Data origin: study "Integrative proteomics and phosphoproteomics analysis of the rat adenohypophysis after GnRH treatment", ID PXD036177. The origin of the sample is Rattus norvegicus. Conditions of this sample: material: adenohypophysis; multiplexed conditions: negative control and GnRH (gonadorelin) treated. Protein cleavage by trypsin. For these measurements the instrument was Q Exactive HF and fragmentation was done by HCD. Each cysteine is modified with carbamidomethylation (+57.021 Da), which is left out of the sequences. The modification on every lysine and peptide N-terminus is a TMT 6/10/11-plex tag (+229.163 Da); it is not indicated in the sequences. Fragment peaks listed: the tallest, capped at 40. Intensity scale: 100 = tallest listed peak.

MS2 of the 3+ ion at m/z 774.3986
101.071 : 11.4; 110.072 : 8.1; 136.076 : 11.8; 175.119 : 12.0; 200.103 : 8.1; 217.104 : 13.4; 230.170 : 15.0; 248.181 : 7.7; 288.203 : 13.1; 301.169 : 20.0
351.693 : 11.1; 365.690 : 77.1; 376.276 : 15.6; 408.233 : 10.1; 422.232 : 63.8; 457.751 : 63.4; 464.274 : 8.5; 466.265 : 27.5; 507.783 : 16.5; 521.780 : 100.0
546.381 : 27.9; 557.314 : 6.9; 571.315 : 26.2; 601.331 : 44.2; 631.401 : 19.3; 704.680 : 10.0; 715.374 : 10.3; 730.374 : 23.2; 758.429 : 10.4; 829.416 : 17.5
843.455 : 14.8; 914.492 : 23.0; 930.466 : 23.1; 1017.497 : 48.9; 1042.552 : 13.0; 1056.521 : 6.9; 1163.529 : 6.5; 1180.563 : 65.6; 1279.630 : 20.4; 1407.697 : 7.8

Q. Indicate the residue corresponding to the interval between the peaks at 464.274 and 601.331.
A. The residue mass of histidine (H) is 137.059, which matches the gap of 137.057.

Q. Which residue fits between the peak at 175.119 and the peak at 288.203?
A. The two peaks differ by 113.084; this matches leucine or isoleucine (L/I), residue mass 113.084.

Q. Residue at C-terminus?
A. R, that is, arginine.

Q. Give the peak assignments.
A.
- Q immonium, 101.071
- H immonium, 110.072
- Y immonium, 136.076
- y1, 175.119
- int(AQ), 200.103
- cleaved tag, 230.170
- y2, 288.203
- b3²⁺, 301.169
- b4²⁺, 365.690
- b5²⁺, 422.232
- b6²⁺, 457.751
- b2, 464.274
- b7²⁺, 521.780
- b8²⁺, 571.315
- b3, 601.331
- y6, 715.374
- b4, 730.374
- y7, 829.416
- b5, 843.455
- b6, 914.492
- y8, 930.466
- y9, 1017.497
- b7, 1042.552
- y10-NH3, 1163.529
- y10, 1180.563
- y11, 1279.630
- y12, 1407.697

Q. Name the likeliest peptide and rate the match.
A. AYHELAQVYSTNNPSELR
How sure: 0.99

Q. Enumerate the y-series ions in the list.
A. y1, y2, y6, y7, y8, y9, y10, y11 and y12.

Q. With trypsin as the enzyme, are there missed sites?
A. No, none.

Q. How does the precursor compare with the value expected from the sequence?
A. Taking 774.3956 as the calculated m/z, the error equals +3.8 ppm.